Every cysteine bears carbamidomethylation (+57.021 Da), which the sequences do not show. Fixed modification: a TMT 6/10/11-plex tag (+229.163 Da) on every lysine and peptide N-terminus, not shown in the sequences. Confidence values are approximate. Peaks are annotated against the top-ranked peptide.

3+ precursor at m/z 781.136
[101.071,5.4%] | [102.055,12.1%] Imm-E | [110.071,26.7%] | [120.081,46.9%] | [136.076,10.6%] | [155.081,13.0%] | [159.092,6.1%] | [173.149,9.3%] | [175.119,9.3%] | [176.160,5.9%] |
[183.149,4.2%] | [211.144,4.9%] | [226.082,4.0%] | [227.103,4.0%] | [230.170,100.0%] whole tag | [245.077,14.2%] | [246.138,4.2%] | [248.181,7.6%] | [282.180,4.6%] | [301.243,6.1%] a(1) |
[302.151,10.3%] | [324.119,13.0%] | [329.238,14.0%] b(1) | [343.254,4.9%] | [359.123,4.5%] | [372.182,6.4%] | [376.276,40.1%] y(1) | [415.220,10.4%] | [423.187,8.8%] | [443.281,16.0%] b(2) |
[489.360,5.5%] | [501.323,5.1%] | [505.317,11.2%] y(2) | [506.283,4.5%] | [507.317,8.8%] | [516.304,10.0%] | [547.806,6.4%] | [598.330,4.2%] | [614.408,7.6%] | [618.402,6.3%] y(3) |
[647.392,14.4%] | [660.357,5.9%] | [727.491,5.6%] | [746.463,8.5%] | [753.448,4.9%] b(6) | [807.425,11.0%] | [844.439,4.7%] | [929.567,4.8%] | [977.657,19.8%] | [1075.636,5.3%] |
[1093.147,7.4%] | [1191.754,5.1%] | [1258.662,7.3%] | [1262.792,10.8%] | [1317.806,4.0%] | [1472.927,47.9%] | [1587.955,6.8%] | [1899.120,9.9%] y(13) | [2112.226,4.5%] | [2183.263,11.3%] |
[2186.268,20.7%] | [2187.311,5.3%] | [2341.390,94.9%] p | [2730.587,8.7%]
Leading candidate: VNPAAALEELEKIEK (confidence 90%)
Mods: only the fixed ones
Formula: C97[13C]12H184N21[15N]3O31
Cleavages seen: 6 of 14
Protein: U3 small nucleolar RNA-associated protein 14 homolog A (UTP14A, Q9BVJ6)
Taxon: Homo sapiens

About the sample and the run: Species: Homo sapiens. Experimental condition: material: esophageal biopsy; multiplexed: Barrett's esophagus, paired adjacent normal and non-Barrett's control biopsies. The digest was prepared with trypsin. Acquisition instrument: Q Exactive HF-X. Multiply charged fragments may be listed at their singly charged m/z, since the data were charge-deconvoluted.